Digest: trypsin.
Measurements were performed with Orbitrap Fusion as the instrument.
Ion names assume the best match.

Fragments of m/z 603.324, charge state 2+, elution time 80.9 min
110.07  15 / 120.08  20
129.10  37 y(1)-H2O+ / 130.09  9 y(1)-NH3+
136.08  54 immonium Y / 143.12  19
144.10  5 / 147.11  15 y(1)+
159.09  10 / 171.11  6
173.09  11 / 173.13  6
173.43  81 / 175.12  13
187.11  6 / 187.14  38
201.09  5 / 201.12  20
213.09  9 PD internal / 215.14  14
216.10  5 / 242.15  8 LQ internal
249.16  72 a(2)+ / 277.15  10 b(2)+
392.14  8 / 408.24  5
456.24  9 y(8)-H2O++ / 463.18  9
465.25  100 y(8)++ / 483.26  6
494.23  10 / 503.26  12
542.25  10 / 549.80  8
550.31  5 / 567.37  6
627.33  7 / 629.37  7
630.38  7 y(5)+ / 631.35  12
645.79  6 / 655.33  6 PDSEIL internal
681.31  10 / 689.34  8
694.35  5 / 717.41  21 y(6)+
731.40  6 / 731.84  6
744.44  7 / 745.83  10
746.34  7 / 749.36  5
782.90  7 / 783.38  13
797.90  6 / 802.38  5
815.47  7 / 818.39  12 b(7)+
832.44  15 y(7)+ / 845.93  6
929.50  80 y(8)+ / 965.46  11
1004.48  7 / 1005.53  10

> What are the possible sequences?
YIPDSEILQK
Estimated confidence: firm
Other possibilities: none found

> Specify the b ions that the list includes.
b2 and b7.

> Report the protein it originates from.
DUF3160 domain-containing protein (CLOSTASPAR_00425, C0CTX6, [Clostridium] asparagiforme), residues 446 to 455.